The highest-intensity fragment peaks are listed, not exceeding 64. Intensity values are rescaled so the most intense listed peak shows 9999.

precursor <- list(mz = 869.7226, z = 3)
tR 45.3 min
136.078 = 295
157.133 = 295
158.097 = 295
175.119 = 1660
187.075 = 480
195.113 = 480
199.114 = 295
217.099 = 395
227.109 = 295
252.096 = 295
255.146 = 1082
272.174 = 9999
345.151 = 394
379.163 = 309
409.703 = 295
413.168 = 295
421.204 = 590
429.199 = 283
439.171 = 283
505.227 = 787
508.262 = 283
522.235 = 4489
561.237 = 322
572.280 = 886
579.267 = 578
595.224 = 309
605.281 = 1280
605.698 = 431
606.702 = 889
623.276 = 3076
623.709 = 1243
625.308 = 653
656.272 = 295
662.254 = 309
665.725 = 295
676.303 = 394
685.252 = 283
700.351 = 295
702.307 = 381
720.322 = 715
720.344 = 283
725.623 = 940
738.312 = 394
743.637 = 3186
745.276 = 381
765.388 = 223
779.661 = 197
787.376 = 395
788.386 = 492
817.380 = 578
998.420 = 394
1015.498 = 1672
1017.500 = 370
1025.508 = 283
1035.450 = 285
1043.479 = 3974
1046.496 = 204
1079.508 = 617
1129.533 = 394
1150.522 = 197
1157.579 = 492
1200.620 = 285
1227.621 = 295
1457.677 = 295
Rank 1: RSYDTPPPELADDAEYSQANDPR
Confidence: high
Monoisotopic mass: 2606.1521 Da; Source protein: 2,3-bisphosphoglycerate-dependent phosphoglycerate mutase (gpmA, Q8NTA5); Residues: 117-139; Species: Corynebacterium glutamicum; Neutral mass: 2606.146 Da
Assigned peaks:
136.078 = 295 "immonium Y"
157.133 = 295 "none"
158.097 = 295 "y1-NH3"
175.119 = 1660 "y1"
187.075 = 480 "int(AD)"
195.113 = 480 "int(PP)"
199.114 = 295 "none"
217.099 = 395 "none"
227.109 = 295 "none"
252.096 = 295 "none"
255.146 = 1082 "y2-NH3"
272.174 = 9999 "y2"
345.151 = 394 "none"
379.163 = 309 "int(YSQ)"
409.703 = 295 "none"
413.168 = 295 "none"
421.204 = 590 "none"
429.199 = 283 "int(ELAD)"
439.171 = 283 "none"
505.227 = 787 "none"
508.262 = 283 "none"
522.235 = 4489 "b4"
561.237 = 322 "none"
572.280 = 886 "y5"
579.267 = 578 "none"
595.224 = 309 "none"
605.281 = 1280 "b5-H2O"
605.698 = 431 "none"
606.702 = 889 "none"
623.276 = 3076 "b5"
623.709 = 1243 "none"
625.308 = 653 "none"
656.272 = 295 "none"
662.254 = 309 "none"
665.725 = 295 "none"
676.303 = 394 "none"
685.252 = 283 "none"
700.351 = 295 "y6"
702.307 = 381 "b6-H2O"
720.322 = 715 "b6"
720.344 = 283 "none"
725.623 = 940 "none"
738.312 = 394 "none"
743.637 = 3186 "none"
745.276 = 381 "none"
765.388 = 223 "none"
779.661 = 197 "none"
787.376 = 395 "y7"
788.386 = 492 "none"
817.380 = 578 "b7"
998.420 = 394 "none"
1015.498 = 1672 "a9"
1017.500 = 370 "none"
1025.508 = 283 "none"
1035.450 = 285 "none"
1043.479 = 3974 "b9"
1046.496 = 204 "none"
1079.508 = 617 "none"
1129.533 = 394 "none"
1150.522 = 197 "y10"
1157.579 = 492 "none"
1200.620 = 285 "none"
1227.621 = 295 "b11"
1457.677 = 295 "b13"

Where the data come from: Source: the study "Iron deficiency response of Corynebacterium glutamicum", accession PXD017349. Taxon: Corynebacterium glutamicum ATCC 13032. The enzyme used for digestion was trypsin. Instrument = TripleTOF 6600.